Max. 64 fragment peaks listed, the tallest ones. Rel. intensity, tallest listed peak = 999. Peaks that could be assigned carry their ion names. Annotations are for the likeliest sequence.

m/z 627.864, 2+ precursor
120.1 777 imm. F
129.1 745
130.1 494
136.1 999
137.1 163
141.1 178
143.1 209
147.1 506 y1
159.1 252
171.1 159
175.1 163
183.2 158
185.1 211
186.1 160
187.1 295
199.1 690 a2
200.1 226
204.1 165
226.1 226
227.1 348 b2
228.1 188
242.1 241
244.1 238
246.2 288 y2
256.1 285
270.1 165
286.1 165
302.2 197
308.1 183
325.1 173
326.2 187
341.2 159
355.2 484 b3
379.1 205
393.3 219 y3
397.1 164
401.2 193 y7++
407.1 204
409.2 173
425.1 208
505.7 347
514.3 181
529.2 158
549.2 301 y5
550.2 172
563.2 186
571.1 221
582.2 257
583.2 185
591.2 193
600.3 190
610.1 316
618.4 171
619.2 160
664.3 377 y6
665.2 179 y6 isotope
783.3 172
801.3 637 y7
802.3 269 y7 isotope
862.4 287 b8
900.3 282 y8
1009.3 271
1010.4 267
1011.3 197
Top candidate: LLQVHN(deam)GVFVK [99%]
Matched intensity: 34% | Measured neutral mass: 1253.713 Da

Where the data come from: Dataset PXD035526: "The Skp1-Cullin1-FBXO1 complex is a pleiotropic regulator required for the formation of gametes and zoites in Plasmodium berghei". In terms of species, the sample is from Plasmodium berghei anka. Sample conditions: strain: ANKA; extract: anti-HA co-immunoprecipitation. The fragment scans are low resolution (about ±0.5 m/z).